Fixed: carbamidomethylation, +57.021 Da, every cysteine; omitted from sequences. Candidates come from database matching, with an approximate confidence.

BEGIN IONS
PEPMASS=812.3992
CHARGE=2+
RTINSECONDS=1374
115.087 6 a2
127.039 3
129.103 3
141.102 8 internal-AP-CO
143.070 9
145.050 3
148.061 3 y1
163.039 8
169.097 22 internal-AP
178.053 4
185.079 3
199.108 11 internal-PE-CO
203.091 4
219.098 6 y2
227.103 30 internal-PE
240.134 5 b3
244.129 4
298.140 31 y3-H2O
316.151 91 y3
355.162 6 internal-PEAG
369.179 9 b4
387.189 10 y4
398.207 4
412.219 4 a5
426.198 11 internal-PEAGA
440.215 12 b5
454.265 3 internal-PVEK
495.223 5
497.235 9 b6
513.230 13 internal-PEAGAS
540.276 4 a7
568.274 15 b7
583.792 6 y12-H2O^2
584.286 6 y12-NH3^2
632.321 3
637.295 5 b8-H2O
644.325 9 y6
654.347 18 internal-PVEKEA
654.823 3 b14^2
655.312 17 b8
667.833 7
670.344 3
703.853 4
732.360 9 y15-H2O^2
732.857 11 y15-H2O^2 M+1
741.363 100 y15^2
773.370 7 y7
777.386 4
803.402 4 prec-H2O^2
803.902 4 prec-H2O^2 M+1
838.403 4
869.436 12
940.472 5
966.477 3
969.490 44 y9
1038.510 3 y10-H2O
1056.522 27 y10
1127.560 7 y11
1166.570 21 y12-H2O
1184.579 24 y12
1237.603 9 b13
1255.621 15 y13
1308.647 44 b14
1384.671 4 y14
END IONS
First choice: AAPEAGASPVEKEAPAE (99%)
Modifications: none
Elemental formula: C69H110N18O27
Bonds covered: 13 of 16
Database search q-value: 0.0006
Protein match: Myristoylated alanine-rich C-kinase substrate (MARCKS, P29966)
Organism: Homo sapiens
Measured neutral mass: 1622.784 Da
Residues the ladder does not order: P9-V10, K12-E13

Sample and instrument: The analysed material came from Homo sapiens. Sample details: genotype: CPE knockout. The analysis was done without digesting the sample with a protease. Instrument = Orbitrap Exploris 480.